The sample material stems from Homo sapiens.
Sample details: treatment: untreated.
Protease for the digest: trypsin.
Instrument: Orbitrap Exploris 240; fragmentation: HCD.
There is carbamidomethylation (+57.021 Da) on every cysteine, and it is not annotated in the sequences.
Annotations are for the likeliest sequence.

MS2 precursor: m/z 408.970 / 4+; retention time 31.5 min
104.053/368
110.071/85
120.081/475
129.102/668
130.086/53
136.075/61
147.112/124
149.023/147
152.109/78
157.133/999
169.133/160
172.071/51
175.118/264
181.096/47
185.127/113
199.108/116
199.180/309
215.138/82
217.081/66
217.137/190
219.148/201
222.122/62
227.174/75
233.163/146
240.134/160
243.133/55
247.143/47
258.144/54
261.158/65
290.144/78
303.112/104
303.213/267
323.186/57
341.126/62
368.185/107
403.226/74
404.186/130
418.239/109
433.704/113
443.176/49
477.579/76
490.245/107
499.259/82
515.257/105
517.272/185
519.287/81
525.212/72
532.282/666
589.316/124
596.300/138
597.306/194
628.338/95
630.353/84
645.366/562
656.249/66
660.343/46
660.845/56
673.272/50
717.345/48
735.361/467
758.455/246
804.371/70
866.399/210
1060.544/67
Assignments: {"y1+": 147.112, "y2+": 303.213, "y2++": 152.109, "y3+": 418.239, "y4+": 532.282, "y5+": 645.366, "y5++": 323.186, "y6+": 758.455, "y9+": 1060.544, "y10++": 596.300, "y11++": 660.343, "b2+": 185.127, "y1-H2O+": 129.102, "y1-NH3+": 130.086, "y4-NH3+": 515.257, "y5-NH3+": 628.338, "b13-NH3++": 735.361, "a2+": 157.133, "int. NG": 172.071, "int. LL-CO": 199.180, "int. IE-CO": 215.138, "int. LL": 227.174, "int. EK-H2O": 240.134, "int. IE": 243.133, "int. EK": 258.144, "int. MNG": 303.112, "int. LNDR": 499.259, "imm M": 104.053, "y11++ 13C": 660.845}
Best candidate: AIEKMNGMLLNDRK - 0.99
Elemental formula: C68H121N21O21S2
Theoretical neutral mass: 1631.8487 Da
Matched intensity: 60%
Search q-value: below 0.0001
Measured neutral mass: 1631.851 Da